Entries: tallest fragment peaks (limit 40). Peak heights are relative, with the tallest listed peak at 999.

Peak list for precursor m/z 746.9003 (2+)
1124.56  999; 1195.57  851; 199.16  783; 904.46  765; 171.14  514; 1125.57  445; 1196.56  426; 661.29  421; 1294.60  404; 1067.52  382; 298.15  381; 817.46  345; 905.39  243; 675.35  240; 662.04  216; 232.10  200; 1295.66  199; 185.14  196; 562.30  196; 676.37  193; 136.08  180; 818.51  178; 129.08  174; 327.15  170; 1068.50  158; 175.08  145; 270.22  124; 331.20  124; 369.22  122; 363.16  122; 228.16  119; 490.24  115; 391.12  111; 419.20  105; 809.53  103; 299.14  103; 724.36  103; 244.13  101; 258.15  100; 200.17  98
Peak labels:
136.08 imm(Y)
171.14 a(2)
175.08 y(1)
199.16 b(2)
270.22 a(3)
298.15 b(3)
327.15 y(3)-H2O
369.22 b(4)
562.30 y(5)
675.35 y(6)
676.37 b(7)
817.46 y(8)
904.46 y(9)
905.39 y(9) M+1
1067.52 y(10)
1068.50 y(10) M+1
1124.56 y(11)
1125.57 y(11) M+1
1195.57 y(12)
1196.56 y(12) M+1
1294.60 y(13)
1295.66 y(13) M+1
Call: VVVAGYSAALNCAVR (confident, 99%)
Monoisotopic mass: 1491.7868 Da
Explained intensity: 75%
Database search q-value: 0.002
Observed mass: 1491.786 Da

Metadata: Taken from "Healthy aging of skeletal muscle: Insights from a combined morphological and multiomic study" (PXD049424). Source species: Homo sapiens. Cryosections lysed in SDS buffer with sonication, reduced (TCEP), alkylated (IAA), S-Trap trypsin digestion; nano-LC C18 120 min gradient, DIA acquisition on Orbitrap with iRT standards; MaxQuant library-based LFQ. Experimental condition: material: skeletal muscle biopsy; clinical group: healthy (no neuromuscular disorder); extract: whole tissue protein lysate, tryptic digest. Enzymatic digestion was performed using trypsin. Tandem mass spectra were obtained on Orbitrap Fusion Lumos by means of HCD fragmentation. MS2 resolution: low (0.5 m/z tolerance).